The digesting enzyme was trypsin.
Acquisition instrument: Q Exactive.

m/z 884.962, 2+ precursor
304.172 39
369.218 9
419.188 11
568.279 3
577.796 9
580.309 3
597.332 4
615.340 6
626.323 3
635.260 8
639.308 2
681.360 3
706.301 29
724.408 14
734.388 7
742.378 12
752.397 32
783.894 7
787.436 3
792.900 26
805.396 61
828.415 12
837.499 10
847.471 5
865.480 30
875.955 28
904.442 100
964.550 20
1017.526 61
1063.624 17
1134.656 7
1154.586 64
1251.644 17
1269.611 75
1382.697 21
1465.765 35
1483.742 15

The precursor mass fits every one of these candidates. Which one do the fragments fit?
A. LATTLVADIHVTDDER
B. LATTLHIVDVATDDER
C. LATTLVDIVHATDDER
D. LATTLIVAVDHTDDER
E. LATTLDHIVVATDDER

Option E, LATTLDHIVVATDDER. Matching b and y ions: 10 for A, 13 for B, 12 for C, 10 for D and 20 for E.

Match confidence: 0.99
Ion assignments: 419.19 [y3]; 635.26 [y5]; 706.30 [y6]; 904.44 [y8]; 1017.53 [y9]; 1154.59 [y10]; 577.80 [y10^2+]; 1269.61 [y11]; 1382.70 [y12]; 1483.74 [y13]; 742.38 [y13^2+]; 792.90 [y14^2+]; 828.42 [y15^2+]; 615.34 [b6]; 752.40 [b7]; 865.48 [b8]; 964.55 [b9]; 1063.62 [b10]; 1134.66 [b11]; 1465.77 [b14]; 783.89 [y14-H2O^2+]; 369.22 [b4-H2O]; 597.33 [b6-H2O]; 734.39 [b7-H2O]; 847.47 [b8-H2O]; 875.96 [precursor-H2O^2+]